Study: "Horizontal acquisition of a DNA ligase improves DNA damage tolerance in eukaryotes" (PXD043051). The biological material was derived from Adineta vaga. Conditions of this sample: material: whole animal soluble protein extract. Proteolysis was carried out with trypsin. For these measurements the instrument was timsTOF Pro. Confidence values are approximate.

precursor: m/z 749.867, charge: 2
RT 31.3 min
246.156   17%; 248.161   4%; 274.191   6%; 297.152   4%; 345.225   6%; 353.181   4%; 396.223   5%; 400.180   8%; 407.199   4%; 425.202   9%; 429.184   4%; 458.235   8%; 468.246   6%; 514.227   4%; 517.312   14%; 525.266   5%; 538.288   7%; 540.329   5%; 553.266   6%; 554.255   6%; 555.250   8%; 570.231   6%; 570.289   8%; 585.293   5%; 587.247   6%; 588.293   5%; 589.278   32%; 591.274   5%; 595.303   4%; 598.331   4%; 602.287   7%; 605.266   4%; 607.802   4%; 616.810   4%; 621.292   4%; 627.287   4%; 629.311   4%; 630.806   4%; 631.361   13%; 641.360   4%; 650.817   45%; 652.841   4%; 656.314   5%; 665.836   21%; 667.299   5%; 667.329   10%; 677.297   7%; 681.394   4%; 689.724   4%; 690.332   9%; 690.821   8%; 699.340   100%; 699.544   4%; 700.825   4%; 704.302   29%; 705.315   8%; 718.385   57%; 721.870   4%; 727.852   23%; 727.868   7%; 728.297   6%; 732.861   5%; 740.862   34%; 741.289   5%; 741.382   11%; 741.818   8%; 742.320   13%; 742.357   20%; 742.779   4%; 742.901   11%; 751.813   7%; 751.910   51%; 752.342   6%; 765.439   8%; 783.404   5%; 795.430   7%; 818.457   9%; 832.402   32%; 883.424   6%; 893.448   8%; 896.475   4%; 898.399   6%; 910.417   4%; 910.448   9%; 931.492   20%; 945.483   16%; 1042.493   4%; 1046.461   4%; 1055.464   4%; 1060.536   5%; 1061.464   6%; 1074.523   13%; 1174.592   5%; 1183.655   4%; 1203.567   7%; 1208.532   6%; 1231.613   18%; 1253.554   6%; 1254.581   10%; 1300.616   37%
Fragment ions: 246.156: y2, 425.202: b4, 458.235: y4, 589.278: y5, 602.287: y10^2+, 627.287: b11^2+, 650.817: y11^2+, 667.329: b6, 690.332: y12-H2O^2+, 690.821: y12-NH3^2+, 699.340: y12^2+, 704.302: y6, 740.862: p-H2O^2+, 795.430: b7, 832.402: y7, 910.448: b8, 945.483: y8, 1074.523: y9, 1203.567: y10, 1300.616: y11
Best candidate: TPPEELKDMPDAR (confident, 99%)
Molecular formula: C63H103N17O23S | Matched intensity: 40% | Backbone bonds with an ion: 10 of 12 | Measured neutral mass: 1497.719 Da | Order not fixed by the main ion series: P10-D11, A12-R13